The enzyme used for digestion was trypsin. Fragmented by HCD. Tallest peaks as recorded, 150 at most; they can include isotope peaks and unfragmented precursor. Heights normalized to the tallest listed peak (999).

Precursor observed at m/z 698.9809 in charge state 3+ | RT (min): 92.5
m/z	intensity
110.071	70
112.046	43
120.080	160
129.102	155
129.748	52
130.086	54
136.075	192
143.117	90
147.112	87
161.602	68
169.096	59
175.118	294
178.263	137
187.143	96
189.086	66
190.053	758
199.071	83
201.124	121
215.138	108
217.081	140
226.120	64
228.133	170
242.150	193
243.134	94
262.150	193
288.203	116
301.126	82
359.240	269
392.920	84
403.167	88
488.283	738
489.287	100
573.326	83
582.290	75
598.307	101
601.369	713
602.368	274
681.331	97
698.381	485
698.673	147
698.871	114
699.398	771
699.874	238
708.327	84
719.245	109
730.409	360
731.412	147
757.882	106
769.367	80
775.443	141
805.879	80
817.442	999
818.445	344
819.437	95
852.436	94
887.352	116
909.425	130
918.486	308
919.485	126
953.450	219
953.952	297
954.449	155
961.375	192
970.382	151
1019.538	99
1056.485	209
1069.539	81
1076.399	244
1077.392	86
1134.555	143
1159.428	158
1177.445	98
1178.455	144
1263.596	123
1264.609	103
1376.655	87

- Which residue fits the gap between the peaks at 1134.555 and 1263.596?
  The gap equals 129.041 and corresponds to glutamate (E), which has a residue mass of 129.043.

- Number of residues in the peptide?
  The peptide is 17 residues long.

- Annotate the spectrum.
  175.118: y1+
288.203: y2+
359.240: y3+
488.283: y4+
601.369: y5+
730.409: y6+
817.442: y7+
918.486: y8+
1019.538: y9+
1134.555: y10+
1263.596: y11+
953.450: y16++
190.053: b1+
719.245: b5+
961.375: b7+
1076.399: b8+
1177.445: b9+
1159.428: b9-H2O+
189.086: int(TS)
199.071: int(DT-H2O)
215.138: int(LE-CO)
217.081: int(DT)
243.134: int(LE)
110.071: imm. H
136.075: imm. Y
489.287: y4+ isotope
602.368: y5+ isotope
731.412: y6+ isotope
818.445: y7+ isotope
919.485: y8+ isotope
953.952: y16++ isotope
954.449: y16++ 2nd isotope
1264.609: y11+ isotope

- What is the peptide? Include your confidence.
  [+42.0106]-M[+15.9949]NDYHLEDTTSELEALR [very strong]